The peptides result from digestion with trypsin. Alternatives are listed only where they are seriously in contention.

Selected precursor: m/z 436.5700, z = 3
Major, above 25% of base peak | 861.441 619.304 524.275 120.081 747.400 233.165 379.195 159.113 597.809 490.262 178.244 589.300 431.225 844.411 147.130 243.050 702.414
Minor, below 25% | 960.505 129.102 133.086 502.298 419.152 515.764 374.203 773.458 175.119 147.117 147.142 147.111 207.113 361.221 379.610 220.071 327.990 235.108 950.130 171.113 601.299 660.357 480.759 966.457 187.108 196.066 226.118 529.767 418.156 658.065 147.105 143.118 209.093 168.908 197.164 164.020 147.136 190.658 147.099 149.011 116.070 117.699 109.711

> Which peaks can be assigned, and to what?
- y1 +R, 175.12
- y3 +VS, 361.22
- y4 +E, 490.26
- y5 +E, 619.30
- y6 +K, 747.40
- y6++, 374.20
- y7 +N, 861.44
- y7++, 431.23
- y8 +V, 960.51
- y8++, 480.76
- y9++ +S, 524.28
- y10++ +F, 597.81
- y5-H2O, 601.30
- y7-NH3, 844.41
- y9-NH3++, 515.76
- y10-NH3++, 589.30
- a2, 233.17
- internal SV-CO, 159.11
- internal SV, 187.11
- internal FS-CO, 207.11
- internal FS, 235.11
- imm. F, 120.08

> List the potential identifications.
IFSVNKEEVSR (firm, 99%)

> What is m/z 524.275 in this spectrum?
The peak at m/z 524.275 is y9++: the last 9 residues (SVNKEEVSR), charge 2+.

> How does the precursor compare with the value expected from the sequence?
m/z (calc) = 436.5700; error = 0.0 ppm.